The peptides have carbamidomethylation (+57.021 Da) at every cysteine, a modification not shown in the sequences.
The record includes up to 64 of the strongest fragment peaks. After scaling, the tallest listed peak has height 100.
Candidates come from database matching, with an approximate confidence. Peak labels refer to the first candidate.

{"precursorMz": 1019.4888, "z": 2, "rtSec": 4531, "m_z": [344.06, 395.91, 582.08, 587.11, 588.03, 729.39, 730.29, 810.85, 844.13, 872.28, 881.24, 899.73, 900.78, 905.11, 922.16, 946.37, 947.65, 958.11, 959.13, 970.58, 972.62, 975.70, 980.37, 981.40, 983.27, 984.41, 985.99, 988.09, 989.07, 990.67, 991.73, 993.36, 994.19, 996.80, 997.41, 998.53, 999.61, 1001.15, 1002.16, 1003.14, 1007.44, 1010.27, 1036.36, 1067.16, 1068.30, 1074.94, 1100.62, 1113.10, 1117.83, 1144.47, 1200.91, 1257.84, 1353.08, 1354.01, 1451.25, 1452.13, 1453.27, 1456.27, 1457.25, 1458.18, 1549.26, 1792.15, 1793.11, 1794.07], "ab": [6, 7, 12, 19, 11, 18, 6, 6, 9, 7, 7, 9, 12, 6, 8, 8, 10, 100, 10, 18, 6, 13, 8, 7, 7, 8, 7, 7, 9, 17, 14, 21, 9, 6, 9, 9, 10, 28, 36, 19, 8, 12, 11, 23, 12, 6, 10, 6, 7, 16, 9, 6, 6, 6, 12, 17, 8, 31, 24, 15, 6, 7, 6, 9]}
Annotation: 587.11 [y5] | 1067.16 [y9] | 1456.27 [y12] | 395.91 [b4] | 582.08 [b5] | 946.37 [b16 2+] | 344.06 [y3-NH3] | 1010.27 [precursor-H2O 2+] | 1457.25 [y12 M+1]
Leading candidate: (-17.03)-QNLGWPYEPFHVPEDVK, probability 0.99
Modifications: cyclisation to pyroglutamate on the N-terminus | Calculated monoisotopic mass: 2036.9632 Da | Matched intensity: 17% | Backbone bonds with an ion: 5 of 16 | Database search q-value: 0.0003 | Stretches of unproven order: Q1-G4, P6-E8, P9-V12, P13-V16

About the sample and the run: Cleaved with trypsin. Dissociation method: CID. Fragment masses are of low resolution, good to about 0.5 m/z.